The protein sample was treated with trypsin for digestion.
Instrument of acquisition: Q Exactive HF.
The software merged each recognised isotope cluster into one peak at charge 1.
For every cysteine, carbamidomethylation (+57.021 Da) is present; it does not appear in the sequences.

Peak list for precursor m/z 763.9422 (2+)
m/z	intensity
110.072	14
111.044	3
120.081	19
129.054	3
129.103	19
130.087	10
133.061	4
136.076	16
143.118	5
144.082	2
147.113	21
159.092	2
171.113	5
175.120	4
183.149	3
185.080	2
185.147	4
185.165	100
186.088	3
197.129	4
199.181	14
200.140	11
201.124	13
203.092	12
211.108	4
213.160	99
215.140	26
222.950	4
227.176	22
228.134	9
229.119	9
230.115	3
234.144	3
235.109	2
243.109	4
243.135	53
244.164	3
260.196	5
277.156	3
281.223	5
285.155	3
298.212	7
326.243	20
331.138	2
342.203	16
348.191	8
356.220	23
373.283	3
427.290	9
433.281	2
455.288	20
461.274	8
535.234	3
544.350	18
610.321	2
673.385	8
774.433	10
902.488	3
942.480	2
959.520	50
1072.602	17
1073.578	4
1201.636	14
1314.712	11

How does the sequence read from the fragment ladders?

Precursor at m/z 763.9422 and 2+, hence neutral mass 1525.870 Da.

Start at 19.018 (water plus a proton) and follow the y series from the C-terminus:
y1 147.113: +128.095 = K
y2 260.196: +113.083 = L/I
y3 373.283: +113.087 = L/I
y5 544.350: +171.067 = a gap that could be G + N
y6 673.385: +129.035 = E
y7 774.433: +101.048 = T
y8 902.488: +128.055 = Q
y9 959.520: +57.032 = G
y10 1072.602: +113.082 = L/I
y11 1201.636: +129.034 = E
y12 1314.712: +113.076 = L/I
Interval from the last y ion to the full peptide (MH+): 212.17 = a gap that could be L/I + V

b ladder, read from the N-terminal end, beginning with a proton (1.007):
b2 213.160: +212.153 = a gap that could be L/I + V
b3 326.243: +113.083 = L/I
b4 455.288: +129.045 = E

Partial sequence: {212.153}LELGQTE{171.067}LLK. Read L as L or I.

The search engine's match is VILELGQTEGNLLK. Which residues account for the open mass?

212.153: VI, 212.152 by calculation
171.067: GN, 171.064 by calculation
The whole peptide comes to 1525.872 Da, against 1525.870 measured.

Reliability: 99%
Peak annotations:
129.103 y1-H2O
130.087 y1-NH3
143.118 internal LG-CO
147.113 y1
171.113 internal LG
185.165 a2
186.088 internal GQ
199.181 internal IL-CO
200.140 internal NL-CO
213.160 b2
215.140 internal LE-CO
227.176 internal IL
228.134 internal NL
230.115 internal QT
243.135 internal LE
260.196 y2
285.155 internal GNL
326.243 b3
356.220 internal ILE
373.283 y3
427.290 a4
455.288 b4
544.350 y5
673.385 y6
774.433 y7
902.488 y8
942.480 y9-NH3
959.520 y9
1072.602 y10
1201.636 y11
1314.712 y12